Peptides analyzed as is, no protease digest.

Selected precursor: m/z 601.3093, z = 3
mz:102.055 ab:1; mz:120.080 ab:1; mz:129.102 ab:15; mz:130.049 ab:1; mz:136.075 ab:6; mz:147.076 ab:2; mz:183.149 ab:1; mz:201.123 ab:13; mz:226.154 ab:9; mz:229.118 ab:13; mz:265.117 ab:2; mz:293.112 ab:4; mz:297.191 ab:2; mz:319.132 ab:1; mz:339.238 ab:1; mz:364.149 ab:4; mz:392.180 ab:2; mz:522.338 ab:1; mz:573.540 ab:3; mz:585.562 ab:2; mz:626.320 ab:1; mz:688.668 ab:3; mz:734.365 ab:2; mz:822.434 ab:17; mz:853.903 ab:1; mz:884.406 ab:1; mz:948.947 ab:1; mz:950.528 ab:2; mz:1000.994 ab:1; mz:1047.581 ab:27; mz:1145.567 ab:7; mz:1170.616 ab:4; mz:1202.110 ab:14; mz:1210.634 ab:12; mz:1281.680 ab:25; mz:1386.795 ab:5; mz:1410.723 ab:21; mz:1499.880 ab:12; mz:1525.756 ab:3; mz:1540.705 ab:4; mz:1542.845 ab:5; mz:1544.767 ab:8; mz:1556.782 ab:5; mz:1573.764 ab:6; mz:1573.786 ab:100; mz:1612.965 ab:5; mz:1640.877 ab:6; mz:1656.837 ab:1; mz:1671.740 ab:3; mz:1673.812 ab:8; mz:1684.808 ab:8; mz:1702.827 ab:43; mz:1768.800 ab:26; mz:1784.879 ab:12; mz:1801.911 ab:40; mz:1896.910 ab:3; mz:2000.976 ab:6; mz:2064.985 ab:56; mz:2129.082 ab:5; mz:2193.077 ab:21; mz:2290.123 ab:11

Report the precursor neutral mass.
1800.906 Da. Working: subtract the proton mass 1.00728 from the m/z, then multiply by 3.

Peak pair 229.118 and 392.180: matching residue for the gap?
The two peaks differ by 163.062; this matches tyrosine (Y), residue mass 163.063.

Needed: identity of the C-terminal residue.
W, tryptophan.

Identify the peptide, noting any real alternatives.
{"VEYEAYPKPVHRQW": "high, 99%"}

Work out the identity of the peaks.
| m/z | ion |
|---|---|
| 102.06 | E immonium |
| 136.08 | Y immonium |
| 201.12 | a2 |
| 226.15 | int PK |
| 229.12 | b2 |
| 265.12 | int EY-CO |
| 293.11 | int EY |
| 364.15 | int YEA |
| 392.18 | b3 |
| 626.32 | y4 |
| 822.43 | y6 |
| 950.53 | y7 |
| 1047.58 | y8 |
| 1210.63 | y9 |
| 1281.68 | y10 |
| 1410.72 | y11 |
| 1573.79 | y12 |
| 1684.81 | y13-H2O |
| 1702.83 | y13 |

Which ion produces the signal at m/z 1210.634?
m/z 1210.634 is y9: the last 9 residues (YPKPVHRQW), charge 1+.

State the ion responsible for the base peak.
The peak at m/z 1573.786 is the ion y12, which here means the last 12 residues (YEAYPKPVHRQW), charge 1+.

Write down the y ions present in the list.
y4, y6, y7, y8, y9, y10, y11, y12 and y13.

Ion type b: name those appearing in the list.
b2 and b3.